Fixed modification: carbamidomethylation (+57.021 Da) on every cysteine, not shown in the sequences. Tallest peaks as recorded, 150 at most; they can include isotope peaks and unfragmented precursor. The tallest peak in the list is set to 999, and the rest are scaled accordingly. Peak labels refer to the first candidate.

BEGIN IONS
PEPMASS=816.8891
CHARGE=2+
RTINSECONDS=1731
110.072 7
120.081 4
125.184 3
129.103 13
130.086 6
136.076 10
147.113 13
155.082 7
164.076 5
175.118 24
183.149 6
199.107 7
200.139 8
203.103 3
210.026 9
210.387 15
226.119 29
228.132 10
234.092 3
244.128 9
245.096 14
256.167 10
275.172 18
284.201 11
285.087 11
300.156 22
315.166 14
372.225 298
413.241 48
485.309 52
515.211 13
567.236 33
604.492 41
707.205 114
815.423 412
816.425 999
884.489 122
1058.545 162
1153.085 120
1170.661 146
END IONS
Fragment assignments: 147.113 is y1 +K | 275.172 is y3 +GA | 372.225 is y4 +P | 485.309 is y5 +I | 884.489 is y9 | 245.096 is b2 +M[+15.9949]P | 129.103 is y1-H2O | 130.086 is y1-NH3 | 200.139 is y2-H2O | 226.119 is PGA internal | 120.081 is Imm-F
Proposed peptides:
  M[+15.9949]PGANDFGNEVIPGAK, 0.90
Mods: oxidation on M1
Molecular formula: C70H109N19O24S
Calculated monoisotopic mass: 1631.7614 Da
Mass error: +1.4 ppm
Intensity explained: 20%
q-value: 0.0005
Observed mass: 1631.764 Da

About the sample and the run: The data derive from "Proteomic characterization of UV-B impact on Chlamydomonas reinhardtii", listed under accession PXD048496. The sample was prepared from Chlamydomonas reinhardtii. Digest: trypsin. Acquisition was done on Q Exactive HF.